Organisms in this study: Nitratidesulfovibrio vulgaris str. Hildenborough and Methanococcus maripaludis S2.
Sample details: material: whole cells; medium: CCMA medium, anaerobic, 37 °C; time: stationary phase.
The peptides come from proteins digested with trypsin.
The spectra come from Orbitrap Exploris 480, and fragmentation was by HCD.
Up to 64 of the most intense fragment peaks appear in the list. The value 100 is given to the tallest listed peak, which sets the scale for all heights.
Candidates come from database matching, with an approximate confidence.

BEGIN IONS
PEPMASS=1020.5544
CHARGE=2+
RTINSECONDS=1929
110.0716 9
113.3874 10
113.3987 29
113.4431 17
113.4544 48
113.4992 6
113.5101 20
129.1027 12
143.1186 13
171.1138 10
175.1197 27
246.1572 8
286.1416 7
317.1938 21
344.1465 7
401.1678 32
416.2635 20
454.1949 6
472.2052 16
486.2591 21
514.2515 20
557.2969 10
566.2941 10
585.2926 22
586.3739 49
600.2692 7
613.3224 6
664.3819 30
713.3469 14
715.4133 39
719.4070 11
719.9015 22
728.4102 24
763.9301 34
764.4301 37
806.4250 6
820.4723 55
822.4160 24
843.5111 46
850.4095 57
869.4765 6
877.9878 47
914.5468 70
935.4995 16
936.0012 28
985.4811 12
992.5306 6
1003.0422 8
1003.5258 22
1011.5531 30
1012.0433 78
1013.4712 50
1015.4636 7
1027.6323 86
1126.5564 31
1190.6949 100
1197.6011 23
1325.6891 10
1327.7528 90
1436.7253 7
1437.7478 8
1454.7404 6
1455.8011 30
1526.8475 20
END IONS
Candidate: GIDDLAQHYLAKEGIVAAR
Confidence: 0.99
Modified residues: none
Elemental formula: C90H146N26O28
Precursor mass error: +7.0 ppm
Share of listed intensity explained: 85%
Bond coverage: 16 of 18
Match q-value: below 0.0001
Order not fixed by the main ion series: G1-I2, G14-I15
Assigned peaks: 110.0716 imm. H; 143.1186 a2; 171.1138 b2; 175.1197 y1; 246.1572 y2; 286.1416 b3; 317.1938 y3; 344.1465 IDD internal; 401.1678 b4; 416.2635 y4; 486.2591 a5; 514.2515 b5; 557.2969 a6; 585.2926 b6; 586.3739 y6; 664.3819 y12(2+); 713.3469 b7; 715.4133 y7; 719.4070 y13-18(2+); 719.9015 y13-17(2+); 728.4102 y13(2+); 763.9301 y14(2+); 764.4301 y14(2+) isotope; 820.4723 y15(2+); 822.4160 a8; 843.5111 y8; 850.4095 b8; 869.4765 y16-17(2+); 877.9878 y16(2+); 914.5468 y9; 935.4995 y17(2+); 936.0012 y17(2+) isotope; 985.4811 a9; 1011.5531 prec-18(2+); 1012.0433 prec-17(2+); 1013.4712 b9; 1027.6323 y10; 1126.5564 b10; 1190.6949 y11; 1197.6011 b11; 1325.6891 b12; 1327.7528 y12; 1436.7253 b13-18; 1454.7404 b13; 1455.8011 y13; 1526.8475 y14